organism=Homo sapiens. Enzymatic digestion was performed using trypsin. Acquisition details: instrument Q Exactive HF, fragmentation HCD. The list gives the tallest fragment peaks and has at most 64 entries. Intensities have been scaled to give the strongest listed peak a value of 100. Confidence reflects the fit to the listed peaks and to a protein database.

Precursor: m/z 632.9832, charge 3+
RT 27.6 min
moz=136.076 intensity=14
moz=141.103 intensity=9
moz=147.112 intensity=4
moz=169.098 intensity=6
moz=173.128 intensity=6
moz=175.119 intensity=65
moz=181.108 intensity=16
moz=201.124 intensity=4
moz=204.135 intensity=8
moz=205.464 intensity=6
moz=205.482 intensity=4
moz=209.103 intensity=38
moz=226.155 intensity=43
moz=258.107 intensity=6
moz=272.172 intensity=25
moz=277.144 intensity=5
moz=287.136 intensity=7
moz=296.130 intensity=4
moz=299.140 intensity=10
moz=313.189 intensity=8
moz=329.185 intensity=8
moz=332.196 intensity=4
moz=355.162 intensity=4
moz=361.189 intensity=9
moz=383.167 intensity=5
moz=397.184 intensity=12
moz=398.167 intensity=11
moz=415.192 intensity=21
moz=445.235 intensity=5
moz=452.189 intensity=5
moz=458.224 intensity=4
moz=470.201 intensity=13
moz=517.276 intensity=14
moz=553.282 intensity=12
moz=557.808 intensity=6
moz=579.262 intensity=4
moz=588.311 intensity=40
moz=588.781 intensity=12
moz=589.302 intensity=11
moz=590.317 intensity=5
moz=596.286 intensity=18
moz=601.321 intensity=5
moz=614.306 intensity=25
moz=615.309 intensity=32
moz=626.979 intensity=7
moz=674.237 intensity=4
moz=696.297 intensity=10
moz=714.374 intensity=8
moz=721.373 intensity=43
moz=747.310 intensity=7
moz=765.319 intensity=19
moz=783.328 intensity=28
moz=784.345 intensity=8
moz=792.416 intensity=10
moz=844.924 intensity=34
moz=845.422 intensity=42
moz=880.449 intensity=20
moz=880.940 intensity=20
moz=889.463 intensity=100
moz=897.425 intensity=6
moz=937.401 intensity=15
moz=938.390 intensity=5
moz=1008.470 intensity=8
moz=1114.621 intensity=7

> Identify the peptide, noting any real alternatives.
HASSSPESPKPAPAPGSHR
Estimated confidence: 0.99

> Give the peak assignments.
mz,ion
141.103,internal PA-CO
169.098,internal PA
175.119,y1
181.108,a2
209.103,b2
226.155,internal PK
277.144,y5++
296.130,b3
313.189,internal SPK
361.189,y7++
383.167,b4
445.235,y9++
452.189,b5-H2O
470.201,b5
553.282,y5
557.808,y11++
588.781,b12++
601.321,y12++
626.979,p-H2O+++
696.297,b7
714.374,y14++
721.373,y7
765.319,b8-H2O
783.328,b8
792.416,y8
844.924,y17++
845.422,y17++ M+1
880.449,y18++
889.463,y9
1008.470,b10
1114.621,y11

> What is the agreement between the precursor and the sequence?
The calculated value is m/z 632.9819, and the resulting error is +2.1 ppm.

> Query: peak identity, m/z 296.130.
m/z 296.130 is identified as b3, representing the first 3 residues (HAS), charge 1+.

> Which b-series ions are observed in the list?
b2, b3, b4, b5, b7, b8, b10 and b12.